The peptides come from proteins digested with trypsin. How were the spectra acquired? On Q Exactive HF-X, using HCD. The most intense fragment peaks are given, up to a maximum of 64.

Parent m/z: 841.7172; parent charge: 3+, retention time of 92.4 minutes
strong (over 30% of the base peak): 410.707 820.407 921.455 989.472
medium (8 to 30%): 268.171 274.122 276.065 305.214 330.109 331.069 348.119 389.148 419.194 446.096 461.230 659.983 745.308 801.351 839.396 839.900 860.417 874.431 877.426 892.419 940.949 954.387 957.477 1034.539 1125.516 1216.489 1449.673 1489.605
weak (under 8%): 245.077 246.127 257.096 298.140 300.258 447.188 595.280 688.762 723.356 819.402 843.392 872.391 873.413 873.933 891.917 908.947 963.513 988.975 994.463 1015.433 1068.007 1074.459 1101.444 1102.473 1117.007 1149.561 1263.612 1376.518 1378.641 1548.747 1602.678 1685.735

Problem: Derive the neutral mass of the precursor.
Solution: 2522.130 Da, calculated as (m/z − 1.00728) × 3.

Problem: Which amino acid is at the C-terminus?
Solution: Arginine, i.e. R.

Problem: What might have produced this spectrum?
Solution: LC(+57.02)DFGSASHVADNDITPY(+79.97)LVSR(+6.02), 0.99

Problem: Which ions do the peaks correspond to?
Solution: {"820.407": "y6", "921.455": "y7", "410.707": "y6++", "461.230": "y7++", "389.148": "b3", "274.122": "b2", "1449.673": "y12", "1125.516": "y20++", "1489.605": "b14", "1034.539": "y8", "276.065": "internal C(+57.02)D", "268.171": "y2", "745.308": "b14++", "1378.641": "y11", "1263.612": "y10", "723.356": "y5", "1068.007": "y19++", "246.127": "a2", "994.463": "y18++", "1548.747": "y13", "1117.007": "y20-NH3++", "1074.459": "b10", "843.392": "y14++", "1602.678": "b15", "1149.561": "y9", "1685.735": "b16-H2O"}

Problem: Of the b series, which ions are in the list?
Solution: b2, b3, b10, b14 and b15.

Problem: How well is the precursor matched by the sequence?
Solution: Calculated m/z: 841.7154; error: +2.1 ppm.

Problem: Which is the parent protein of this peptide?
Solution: Serine/threonine-protein kinase PRP4 homolog (PRP4K, Q13523), residues 832 to 853.

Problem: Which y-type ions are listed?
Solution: y2, y5, y6, y7, y8, y9, y10, y11, y12, y13, y14, y18, y19 and y20.